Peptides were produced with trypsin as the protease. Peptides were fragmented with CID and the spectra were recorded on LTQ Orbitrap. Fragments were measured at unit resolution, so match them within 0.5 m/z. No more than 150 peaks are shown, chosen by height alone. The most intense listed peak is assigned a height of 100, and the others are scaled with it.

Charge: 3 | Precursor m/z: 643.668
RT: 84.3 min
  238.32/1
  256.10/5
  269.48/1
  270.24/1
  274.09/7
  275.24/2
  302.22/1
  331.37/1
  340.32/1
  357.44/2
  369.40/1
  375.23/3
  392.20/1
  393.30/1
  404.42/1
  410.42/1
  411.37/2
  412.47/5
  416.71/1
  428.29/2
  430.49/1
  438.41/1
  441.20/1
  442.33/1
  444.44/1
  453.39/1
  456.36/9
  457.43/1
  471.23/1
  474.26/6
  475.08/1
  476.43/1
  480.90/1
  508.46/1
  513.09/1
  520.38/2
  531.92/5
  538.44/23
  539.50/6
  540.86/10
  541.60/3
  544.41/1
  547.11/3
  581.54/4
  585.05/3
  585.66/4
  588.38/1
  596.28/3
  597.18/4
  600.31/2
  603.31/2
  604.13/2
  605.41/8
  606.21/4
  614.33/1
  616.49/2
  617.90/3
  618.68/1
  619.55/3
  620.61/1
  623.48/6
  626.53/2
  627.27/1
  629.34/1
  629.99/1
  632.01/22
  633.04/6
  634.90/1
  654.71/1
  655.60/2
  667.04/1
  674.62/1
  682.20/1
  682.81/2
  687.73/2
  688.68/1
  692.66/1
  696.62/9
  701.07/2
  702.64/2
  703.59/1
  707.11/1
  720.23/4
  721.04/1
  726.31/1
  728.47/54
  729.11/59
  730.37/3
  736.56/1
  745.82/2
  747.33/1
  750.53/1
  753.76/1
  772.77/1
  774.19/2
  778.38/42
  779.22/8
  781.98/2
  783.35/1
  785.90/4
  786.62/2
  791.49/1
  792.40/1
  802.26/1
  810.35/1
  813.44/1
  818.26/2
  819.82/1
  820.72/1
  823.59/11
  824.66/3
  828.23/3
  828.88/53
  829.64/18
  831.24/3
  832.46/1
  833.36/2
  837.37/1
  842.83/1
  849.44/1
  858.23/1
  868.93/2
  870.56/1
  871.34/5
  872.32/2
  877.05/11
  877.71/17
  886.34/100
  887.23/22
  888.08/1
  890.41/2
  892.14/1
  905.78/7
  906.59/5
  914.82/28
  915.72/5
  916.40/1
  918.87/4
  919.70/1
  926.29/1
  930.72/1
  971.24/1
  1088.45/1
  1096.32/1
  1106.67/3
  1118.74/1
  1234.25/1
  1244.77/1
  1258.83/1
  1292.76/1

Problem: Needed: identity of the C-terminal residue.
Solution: Lysine (K)

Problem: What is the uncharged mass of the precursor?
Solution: Computed: 1927.982 Da. Method: (m/z − 1.00728) × 3.

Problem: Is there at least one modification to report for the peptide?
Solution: No, none.

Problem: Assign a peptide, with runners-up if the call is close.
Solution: TGDTVFVEEKWVPFFK
Posterior probability: 99%

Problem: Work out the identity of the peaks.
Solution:
b3-H2O 256.10
b3 274.09
b4 375.23
y6 2+ 412.47
b5-H2O 456.36
b5-H2O 13C 457.43
b5 474.26
b5 13C 475.08
y4 538.44
y4 13C 539.50
y8 2+ 540.86
y9 2+ 605.41
b12 2+ 696.62
y11 2+ 728.47
y12 2+ 778.38
y6 823.59
y6 13C 824.66
y13 2+ 828.88
y14-H2O 2+ 877.05
y14 2+ 886.34
y15 2+ 914.82
b10 1106.67

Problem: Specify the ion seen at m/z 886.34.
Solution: The peak at m/z 886.34 comes from y14 2+, that is, the last 14 residues (DTVFVEEKWVPFFK), charge 2+.

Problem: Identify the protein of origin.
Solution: Integration host factor subunit beta (ihfB, B5ZN05, Rhizobium leguminosarum), residues 66 to 81.

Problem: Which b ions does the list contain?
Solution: b3, b4, b5, b10 and b12.

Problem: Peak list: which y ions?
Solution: y4, y6, y8, y9, y11, y12, y13, y14 and y15.